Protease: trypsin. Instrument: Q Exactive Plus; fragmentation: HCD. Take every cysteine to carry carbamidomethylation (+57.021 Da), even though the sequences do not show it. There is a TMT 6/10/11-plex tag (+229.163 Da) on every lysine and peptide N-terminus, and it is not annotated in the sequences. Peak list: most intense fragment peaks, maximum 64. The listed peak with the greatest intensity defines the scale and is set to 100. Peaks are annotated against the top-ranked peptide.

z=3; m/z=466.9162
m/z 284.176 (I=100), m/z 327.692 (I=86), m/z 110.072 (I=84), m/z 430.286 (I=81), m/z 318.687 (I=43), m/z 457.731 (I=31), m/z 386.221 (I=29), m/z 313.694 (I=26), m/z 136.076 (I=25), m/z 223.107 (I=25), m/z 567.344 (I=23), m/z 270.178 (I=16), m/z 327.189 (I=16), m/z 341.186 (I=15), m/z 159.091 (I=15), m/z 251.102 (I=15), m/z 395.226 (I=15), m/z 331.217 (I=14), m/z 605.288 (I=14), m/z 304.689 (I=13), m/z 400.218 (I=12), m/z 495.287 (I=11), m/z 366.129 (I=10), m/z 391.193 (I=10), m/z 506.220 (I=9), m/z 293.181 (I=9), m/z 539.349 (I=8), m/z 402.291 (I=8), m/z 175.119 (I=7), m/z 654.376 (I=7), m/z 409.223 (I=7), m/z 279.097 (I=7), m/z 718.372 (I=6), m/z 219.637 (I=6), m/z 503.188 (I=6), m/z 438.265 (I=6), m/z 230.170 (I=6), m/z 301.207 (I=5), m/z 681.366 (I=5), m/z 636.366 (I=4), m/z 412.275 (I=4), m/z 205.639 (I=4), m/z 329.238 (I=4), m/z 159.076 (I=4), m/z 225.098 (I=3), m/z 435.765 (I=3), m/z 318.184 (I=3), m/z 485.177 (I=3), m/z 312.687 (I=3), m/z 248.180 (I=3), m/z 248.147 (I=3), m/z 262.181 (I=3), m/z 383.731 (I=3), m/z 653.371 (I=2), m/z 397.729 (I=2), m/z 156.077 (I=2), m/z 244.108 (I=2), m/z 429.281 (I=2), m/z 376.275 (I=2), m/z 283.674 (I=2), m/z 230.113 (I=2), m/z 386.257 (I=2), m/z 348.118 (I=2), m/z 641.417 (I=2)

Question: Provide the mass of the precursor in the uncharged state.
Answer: 1397.727 Da, from (m/z − 1.00728) × 3.

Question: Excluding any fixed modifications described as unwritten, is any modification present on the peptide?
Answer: Nope.

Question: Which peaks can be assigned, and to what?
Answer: imm(H) at 110.072, imm(W) at 159.091, y1 at 175.119, b2^2 at 219.637, cleaved tag at 230.170, b3^2 at 248.147, b1 at 301.207, b4^2 at 341.186, y3 at 391.193, b5^2 at 397.729, b2 at 438.265, b3 at 495.287, y4 at 506.220, y5 at 605.288, a4 at 653.371, b4 at 681.366, y6 at 718.372

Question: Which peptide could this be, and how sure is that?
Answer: AHGWIVDSER
Match confidence: 0.99

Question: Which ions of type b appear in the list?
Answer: b1, b2, b3, b4 and b5.

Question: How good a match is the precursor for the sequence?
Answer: The deviation from the calculated m/z of 466.9158 is +0.9 ppm.

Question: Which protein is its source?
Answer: Ferrous iron transport protein B (feoB, A0ABX6NGD5), residues 124 to 133.